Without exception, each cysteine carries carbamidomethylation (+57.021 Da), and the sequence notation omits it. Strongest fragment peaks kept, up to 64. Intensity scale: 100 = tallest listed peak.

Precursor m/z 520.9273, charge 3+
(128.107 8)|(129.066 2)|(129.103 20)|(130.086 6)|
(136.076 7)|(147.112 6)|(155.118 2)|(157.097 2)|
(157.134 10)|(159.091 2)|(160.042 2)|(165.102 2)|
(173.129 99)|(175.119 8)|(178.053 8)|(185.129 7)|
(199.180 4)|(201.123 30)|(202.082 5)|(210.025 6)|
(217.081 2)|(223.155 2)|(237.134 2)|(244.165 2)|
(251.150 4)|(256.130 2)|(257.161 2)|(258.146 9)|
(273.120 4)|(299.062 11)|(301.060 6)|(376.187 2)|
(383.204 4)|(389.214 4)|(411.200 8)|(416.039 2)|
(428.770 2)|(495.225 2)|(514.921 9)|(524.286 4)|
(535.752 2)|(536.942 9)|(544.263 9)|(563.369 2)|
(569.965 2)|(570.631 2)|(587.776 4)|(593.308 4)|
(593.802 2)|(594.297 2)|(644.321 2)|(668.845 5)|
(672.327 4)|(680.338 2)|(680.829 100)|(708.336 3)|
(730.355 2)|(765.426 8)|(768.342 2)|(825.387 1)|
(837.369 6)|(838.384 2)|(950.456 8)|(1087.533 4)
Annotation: 680.829 y12^2, 173.129 a2, 201.123 b2, 129.103 y1-18, 514.921 prec-18^3, 258.146 y2-17, 544.263 y9^2, 411.200 internal SSVH, 950.456 y8, 837.369 y7, 147.112 y1, 130.086 y1-17, 593.308 y5, 1087.533 y9, 672.327 y12-17^2, 251.150 internal HL, 389.214 y3, 708.336 y6, 730.355 y13^2, 223.155 internal HL-28, 257.161 y2-18, 237.134 internal VH, 593.802 y10^2, 535.752 y9-17^2
Top candidate: TVSSVHLEDGFNQK
Chance of being right: 99%
Could also be: n/a
Modified residues: none
Elemental formula: C67H105N19O24
Calculated monoisotopic mass: 1559.7580 Da
Explained intensity: 69%
Backbone bonds with an ion: 10 of 13
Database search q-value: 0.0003
Protein: FNIP repeat-containing protein (DDB_G0283195, Q1ZXF9)
Location: 765-778
Taxon: Dictyostelium discoideum
Residues the ladder does not order: G10-F11, N12-Q13

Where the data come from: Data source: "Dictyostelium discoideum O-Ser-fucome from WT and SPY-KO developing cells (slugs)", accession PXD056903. The biological source of the sample is Dictyostelium discoideum. The proteins had been digested by trypsin. Mass spectrometer Q Exactive Plus, fragmentation HCD.